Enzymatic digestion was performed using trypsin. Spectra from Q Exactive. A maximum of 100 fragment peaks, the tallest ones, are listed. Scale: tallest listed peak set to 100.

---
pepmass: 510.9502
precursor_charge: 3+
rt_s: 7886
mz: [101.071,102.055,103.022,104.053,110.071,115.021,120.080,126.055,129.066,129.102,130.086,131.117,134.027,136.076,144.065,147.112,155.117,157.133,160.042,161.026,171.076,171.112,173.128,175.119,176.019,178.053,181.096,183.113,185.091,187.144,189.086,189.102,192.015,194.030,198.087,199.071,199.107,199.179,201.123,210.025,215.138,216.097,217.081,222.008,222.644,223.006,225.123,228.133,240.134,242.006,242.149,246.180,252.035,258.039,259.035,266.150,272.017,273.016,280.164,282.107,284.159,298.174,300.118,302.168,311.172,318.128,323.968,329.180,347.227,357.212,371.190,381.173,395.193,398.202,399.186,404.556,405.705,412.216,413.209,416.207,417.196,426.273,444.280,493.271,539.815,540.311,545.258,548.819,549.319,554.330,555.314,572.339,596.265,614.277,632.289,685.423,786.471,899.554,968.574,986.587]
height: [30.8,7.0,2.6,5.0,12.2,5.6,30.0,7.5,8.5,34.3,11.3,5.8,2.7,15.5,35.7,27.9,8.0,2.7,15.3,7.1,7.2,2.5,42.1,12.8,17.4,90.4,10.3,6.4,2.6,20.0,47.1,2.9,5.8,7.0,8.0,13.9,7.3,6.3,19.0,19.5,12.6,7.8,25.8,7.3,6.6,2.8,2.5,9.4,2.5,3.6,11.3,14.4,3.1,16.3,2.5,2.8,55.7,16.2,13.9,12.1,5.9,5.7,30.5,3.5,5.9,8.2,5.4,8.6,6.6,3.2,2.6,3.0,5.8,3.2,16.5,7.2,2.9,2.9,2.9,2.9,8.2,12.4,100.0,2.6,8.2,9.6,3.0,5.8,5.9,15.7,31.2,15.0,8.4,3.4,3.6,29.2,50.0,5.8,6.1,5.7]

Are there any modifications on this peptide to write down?
Nope.

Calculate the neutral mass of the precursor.
1529.829 Da, obtained as 3 × (m/z − 1.00728).

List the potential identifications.
DTTVQSLTLQPTVK
Reliability: 99%

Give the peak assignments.
147.112: y1+ +K | 246.180: y2+ +V | 347.227: y3+ +T | 444.280: y4+ +P | 222.644: y4++ | 572.339: y5+ +Q | 685.423: y6+ +L | 786.471: y7+ +T | 899.554: y8+ +L | 986.587: y9+ +S | 217.081: b2+ +DT | 318.128: b3+ +T | 417.196: b4+ +V | 545.258: b5+ +Q | 632.289: b6+ +S | 129.102: y1-H2O+ | 130.086: y1-NH3+ | 426.273: y4-H2O+ | 554.330: y5-H2O+ | 555.314: y5-NH3+ | 968.574: y9-H2O+ | 548.819: y10-H2O++ | 199.071: b2-H2O+ | 300.118: b3-H2O+ | 399.186: b4-H2O+ | 614.277: b6-H2O+ | 189.086: a2+ | 280.164: internal PTV-H2O | 284.159: internal TTV-H2O | 298.174: internal PTV | 302.168: internal TTV | 311.172: internal TVQ-H2O | 329.180: internal TVQ | 101.071: Imm-Q | 549.319: y10-H2O++ M+1

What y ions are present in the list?
y1, y2, y3, y4, y5, y6, y7, y8 and y9.